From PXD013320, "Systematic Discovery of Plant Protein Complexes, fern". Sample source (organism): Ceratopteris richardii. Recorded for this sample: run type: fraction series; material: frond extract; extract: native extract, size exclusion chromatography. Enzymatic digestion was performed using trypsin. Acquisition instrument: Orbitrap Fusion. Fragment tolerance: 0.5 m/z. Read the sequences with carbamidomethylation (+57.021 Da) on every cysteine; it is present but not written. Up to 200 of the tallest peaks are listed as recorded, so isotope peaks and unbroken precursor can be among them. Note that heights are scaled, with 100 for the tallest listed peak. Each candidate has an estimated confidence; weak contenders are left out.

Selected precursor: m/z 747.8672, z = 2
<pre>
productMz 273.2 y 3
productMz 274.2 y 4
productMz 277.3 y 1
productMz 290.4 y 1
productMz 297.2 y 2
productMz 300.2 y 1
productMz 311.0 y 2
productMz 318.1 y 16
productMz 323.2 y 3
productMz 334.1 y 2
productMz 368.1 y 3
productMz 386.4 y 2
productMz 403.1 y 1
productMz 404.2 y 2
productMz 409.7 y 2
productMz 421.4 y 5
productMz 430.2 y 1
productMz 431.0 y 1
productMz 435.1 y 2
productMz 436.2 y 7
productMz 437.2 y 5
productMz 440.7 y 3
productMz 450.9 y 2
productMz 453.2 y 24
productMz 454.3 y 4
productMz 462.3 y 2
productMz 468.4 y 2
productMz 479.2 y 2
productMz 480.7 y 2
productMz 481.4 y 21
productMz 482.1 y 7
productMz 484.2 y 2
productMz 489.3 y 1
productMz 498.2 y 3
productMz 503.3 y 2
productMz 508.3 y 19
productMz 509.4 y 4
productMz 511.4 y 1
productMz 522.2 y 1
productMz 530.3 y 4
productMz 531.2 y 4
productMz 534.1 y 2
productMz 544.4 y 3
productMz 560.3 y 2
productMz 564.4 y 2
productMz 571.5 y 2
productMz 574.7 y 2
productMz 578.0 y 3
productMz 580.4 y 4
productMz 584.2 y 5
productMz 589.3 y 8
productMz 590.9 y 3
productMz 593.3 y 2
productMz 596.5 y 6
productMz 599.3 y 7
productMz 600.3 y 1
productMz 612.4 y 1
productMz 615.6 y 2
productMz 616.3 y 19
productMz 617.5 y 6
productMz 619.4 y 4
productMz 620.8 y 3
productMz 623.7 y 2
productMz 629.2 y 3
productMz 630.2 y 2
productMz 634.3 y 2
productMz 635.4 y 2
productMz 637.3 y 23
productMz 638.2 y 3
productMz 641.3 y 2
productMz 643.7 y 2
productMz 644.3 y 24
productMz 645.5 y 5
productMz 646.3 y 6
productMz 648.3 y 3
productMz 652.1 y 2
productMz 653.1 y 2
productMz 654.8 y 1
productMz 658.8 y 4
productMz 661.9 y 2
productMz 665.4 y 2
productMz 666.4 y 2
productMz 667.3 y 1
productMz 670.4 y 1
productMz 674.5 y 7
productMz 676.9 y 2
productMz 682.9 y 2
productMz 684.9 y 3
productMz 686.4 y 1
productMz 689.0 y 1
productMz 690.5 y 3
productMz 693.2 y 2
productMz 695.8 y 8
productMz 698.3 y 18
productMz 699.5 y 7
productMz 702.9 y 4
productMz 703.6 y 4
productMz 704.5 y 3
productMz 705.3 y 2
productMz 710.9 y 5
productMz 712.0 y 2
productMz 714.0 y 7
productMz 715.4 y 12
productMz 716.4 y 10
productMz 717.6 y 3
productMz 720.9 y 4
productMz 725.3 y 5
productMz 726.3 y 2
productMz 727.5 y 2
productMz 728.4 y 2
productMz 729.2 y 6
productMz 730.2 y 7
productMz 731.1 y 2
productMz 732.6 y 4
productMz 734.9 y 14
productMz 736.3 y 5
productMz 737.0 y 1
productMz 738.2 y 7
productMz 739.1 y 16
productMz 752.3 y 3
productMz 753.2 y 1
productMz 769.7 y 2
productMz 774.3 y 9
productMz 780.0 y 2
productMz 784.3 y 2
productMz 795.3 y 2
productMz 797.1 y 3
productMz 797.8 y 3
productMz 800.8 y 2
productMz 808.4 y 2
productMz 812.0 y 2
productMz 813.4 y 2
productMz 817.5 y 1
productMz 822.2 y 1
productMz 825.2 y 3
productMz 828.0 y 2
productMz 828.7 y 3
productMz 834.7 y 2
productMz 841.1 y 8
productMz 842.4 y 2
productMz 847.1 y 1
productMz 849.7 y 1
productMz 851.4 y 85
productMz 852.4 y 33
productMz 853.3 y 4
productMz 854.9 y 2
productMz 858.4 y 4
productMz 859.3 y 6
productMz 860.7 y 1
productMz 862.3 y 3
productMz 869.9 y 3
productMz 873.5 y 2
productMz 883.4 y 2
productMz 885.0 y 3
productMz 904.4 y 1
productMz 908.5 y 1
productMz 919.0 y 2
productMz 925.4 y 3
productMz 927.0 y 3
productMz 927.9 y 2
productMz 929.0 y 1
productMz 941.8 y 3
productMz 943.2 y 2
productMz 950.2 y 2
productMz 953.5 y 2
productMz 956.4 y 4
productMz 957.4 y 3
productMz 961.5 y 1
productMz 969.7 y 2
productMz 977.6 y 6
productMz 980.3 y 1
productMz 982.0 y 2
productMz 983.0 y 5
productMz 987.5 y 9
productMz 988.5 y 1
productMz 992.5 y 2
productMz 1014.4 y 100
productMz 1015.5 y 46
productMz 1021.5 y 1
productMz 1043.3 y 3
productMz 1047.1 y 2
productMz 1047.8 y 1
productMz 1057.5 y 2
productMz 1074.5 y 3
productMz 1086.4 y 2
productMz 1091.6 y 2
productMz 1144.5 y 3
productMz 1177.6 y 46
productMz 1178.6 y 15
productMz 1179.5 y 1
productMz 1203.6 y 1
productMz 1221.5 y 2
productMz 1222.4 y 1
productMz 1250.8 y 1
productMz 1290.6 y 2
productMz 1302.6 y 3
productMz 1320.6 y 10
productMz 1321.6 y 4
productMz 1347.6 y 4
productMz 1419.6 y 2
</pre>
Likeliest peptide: FGLYYVDESFVR, confident
Formula: C72H99N15O20 | Calculated monoisotopic mass: 1493.7191 Da | Precursor error: +0.5 ppm | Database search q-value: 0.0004 | Protein match: Uncharacterized protein (KP509_12G089500, A0A8T2TUB1) | Protein positions: 500-511
Assigned peaks: y8 at 1014.4, y7 at 851.4, y8 13C at 1015.5, y9 at 1177.6, y7 13C at 852.4, a4 at 453.2, b5 at 644.3, y5 at 637.3, b4 at 481.4, y4 at 508.3, a5 at 616.3, precursor-H2O++ at 739.1, b3 at 318.1, y9 13C at 1178.6, a6 at 715.4, b11 at 1320.6, b8 at 987.5, b5 13C at 645.5, b11 13C at 1321.6, y2 at 274.2, b7 at 858.4, y11 at 1347.6, y4 13C at 509.4, y5 13C at 638.2, b9 at 1074.5, b10 at 1221.5, y3-NH3 at 404.2, b10 13C at 1222.4, b8 13C at 988.5